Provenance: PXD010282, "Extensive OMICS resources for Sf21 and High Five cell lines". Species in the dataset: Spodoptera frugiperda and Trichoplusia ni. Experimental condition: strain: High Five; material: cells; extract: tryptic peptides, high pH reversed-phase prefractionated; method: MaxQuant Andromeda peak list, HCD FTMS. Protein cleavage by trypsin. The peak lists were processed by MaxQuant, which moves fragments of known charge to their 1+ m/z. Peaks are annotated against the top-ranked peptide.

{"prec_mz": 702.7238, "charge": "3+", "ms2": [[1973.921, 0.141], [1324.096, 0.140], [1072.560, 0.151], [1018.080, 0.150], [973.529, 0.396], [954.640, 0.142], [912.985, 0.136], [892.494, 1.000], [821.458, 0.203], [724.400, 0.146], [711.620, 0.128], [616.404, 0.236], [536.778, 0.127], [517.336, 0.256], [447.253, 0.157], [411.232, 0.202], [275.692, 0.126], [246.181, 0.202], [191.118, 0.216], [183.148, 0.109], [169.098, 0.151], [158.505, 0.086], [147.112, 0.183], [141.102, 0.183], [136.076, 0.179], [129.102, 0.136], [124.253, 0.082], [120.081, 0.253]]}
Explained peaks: {"129.102": "y1-18", "141.102": "a2", "147.112": "y1", "169.098": "b2", "246.181": "y2", "411.232": "b4", "517.336": "y5", "616.404": "y6", "892.494": "b8", "912.985": "y16(2+)", "973.529": "y9", "1018.080": "y18(2+)"}
ID: APLERPLDIQDNQVGTIVK (firm, 99%)
Intensity explained: 58% | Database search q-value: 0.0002 | Protein match: Proton channel OtopLc-like isoform X1 (LOC113507861, A0A7E5X0B3) | Precursor neutral mass: 2105.150 Da | Order not shown by the fragments: R5-D8, I9-Q10, D11-Q13, G15-I17